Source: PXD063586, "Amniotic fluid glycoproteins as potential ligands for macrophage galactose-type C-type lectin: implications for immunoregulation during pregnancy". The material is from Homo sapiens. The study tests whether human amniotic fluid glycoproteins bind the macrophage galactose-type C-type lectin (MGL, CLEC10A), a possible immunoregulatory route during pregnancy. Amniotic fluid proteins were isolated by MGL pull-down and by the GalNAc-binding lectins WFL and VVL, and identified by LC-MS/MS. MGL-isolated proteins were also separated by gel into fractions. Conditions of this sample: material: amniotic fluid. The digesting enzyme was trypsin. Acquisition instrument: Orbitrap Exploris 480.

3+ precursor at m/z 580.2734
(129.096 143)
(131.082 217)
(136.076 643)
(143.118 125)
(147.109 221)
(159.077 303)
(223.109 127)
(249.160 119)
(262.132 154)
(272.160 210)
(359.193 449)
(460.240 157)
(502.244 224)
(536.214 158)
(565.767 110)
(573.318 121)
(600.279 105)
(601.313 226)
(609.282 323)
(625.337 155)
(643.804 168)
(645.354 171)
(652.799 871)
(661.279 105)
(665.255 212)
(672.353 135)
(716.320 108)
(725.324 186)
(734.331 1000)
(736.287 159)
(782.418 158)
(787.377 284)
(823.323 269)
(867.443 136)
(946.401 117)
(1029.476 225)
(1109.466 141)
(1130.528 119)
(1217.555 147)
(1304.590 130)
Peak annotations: 359.193 [y3 +PDK]; 460.240 [y4 +T]; 645.354 [y5 +K[+57.0215]]; 782.418 [y6 +H]; 1029.476 [y8 +SC[+57.0215]]; 1130.528 [y9 +T]; 565.767 [y9++]; 1217.555 [y10 +S]; 1304.590 [y11 +S]; 652.799 [y11++]; 734.331 [y12++ +Y]; 159.077 [b2 +TG]; 272.160 [b3 +I]; 609.282 [b6 +YSS]; 600.279 [y10-H2O++]; 725.324 [y12-H2O++]; 131.082 [a2]; 136.076 [immonium Y]
Match: TGIYSSTSC[+57.0215]HK[+57.0215]TPDK
Assignment confidence: high
Other candidates: TGIYSSTSC[+57.0215]H[+57.0215]KTPDK (very low)
Too few site-determining ions to place the modification firmly.
Modifications: carbamidomethylation on C9 and carbamidomethylation on K11
Formula: C72H115N21O27S
Calculated monoisotopic mass: 1737.7992 Da
Matched intensity: 60%
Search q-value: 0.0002
Protein: Pro-cathepsin H (CTSH, P09668)
Position in protein: 264-278
Species: Homo sapiens
Precursor neutral mass: 1737.798 Da